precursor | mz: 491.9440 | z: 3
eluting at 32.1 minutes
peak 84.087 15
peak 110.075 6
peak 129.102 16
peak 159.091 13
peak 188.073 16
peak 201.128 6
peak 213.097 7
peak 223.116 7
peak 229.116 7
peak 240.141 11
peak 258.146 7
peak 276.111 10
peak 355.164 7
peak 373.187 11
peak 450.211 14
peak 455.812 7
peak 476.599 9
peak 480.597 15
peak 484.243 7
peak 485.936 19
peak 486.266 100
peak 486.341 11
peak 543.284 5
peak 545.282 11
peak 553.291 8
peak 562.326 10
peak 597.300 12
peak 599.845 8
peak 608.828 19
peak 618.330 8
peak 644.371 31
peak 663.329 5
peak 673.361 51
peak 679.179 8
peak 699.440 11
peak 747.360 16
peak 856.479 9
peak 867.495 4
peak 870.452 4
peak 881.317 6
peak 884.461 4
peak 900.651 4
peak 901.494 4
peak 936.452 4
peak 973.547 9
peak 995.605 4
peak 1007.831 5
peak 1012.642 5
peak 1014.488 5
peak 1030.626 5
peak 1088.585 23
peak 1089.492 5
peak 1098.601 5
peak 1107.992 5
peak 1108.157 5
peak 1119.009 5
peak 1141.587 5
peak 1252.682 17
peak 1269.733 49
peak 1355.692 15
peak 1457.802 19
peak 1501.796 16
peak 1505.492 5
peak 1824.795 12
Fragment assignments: 159.091 -> immonium W; 258.146 -> b2; 484.243 -> b4-NH3; 485.936 -> prec-H2O+++; 486.266 -> prec-NH3+++; 608.828 -> y9++; 618.330 -> y4; 673.361 -> y10++; 856.479 -> b7; 973.547 -> y7; 1088.585 -> y8; 1252.682 -> b10-NH3; 1269.733 -> b10
Assignment: KEKDLLEREKW, 99%
PTMs: none | Molecular formula: C66H108N18O20 | Calculated monoisotopic mass: 1472.7987 Da | Precursor error: +7.8 ppm | Cleavages seen: 6 of 10 | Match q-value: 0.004 | Protein match: Kazrin (KAZN, Q674X7) | Protein positions: 196-206 | Residues whose order the peaks leave open: L5-E7, R8-K10

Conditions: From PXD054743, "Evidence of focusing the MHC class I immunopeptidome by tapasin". Source species: Homo sapiens. Sample conditions: strain: LCL 721.220; material: B-lymphoblast cell line; genotype: HLA-B*44:05 with tapasin; extract: MHC class I immunoaffinity purified peptides, acid eluted; fraction: 6. Digestion protocol: none (no protease). Instrument used: TripleTOF 5600.